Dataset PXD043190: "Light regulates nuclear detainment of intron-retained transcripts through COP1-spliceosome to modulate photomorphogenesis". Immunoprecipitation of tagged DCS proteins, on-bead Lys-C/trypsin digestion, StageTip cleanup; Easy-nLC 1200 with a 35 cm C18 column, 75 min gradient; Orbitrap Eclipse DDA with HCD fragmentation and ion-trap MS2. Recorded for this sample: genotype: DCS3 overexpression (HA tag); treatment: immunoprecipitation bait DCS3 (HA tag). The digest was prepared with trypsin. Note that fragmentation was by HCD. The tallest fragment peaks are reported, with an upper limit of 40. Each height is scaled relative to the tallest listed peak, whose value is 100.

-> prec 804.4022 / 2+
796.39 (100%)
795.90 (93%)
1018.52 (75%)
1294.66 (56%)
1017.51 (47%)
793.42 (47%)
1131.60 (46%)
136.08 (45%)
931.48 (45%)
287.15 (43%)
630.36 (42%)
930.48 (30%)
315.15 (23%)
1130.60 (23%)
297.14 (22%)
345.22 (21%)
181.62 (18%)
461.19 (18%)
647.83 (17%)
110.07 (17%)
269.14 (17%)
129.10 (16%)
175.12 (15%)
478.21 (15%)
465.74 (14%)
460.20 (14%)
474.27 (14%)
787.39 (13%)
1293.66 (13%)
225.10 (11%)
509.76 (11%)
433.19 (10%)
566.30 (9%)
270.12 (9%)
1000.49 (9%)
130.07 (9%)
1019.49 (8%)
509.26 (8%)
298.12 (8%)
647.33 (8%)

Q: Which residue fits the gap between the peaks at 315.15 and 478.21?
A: Between the peaks lies a gap of 163.06, matching tyrosine (Y), for which the residue mass is 163.06.

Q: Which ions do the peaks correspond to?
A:
imm. H	110.07
imm. Y	136.08
y1+	175.12
internal-SH	225.10
a2+	287.15
b2-H2O+	297.14
b2-NH3+	298.12
b2+	315.15
y3+	345.22
b3-H2O+	460.20
y8++	465.74
y4+	474.27
b3+	478.21
y9++	509.26
y6+	630.36
y11++	647.33
y7+	793.42
y8+	930.48
y9-NH3+	1000.49
y9+	1017.51
y10+	1130.60
y11+	1293.66

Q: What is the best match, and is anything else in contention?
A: QWYLSHYGVELGR
Estimated confidence: very high, 99%

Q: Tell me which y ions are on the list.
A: y1, y3, y4, y6, y7, y8, y9, y10 and y11.

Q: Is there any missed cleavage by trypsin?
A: Missed cleavages: none.

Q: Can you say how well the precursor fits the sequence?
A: Taking 804.4019 as the calculated m/z, the error equals +0.4 ppm.

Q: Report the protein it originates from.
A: Small ribosomal subunit protein eS8z (RPS8A, Q93VG5), residues 112 to 124.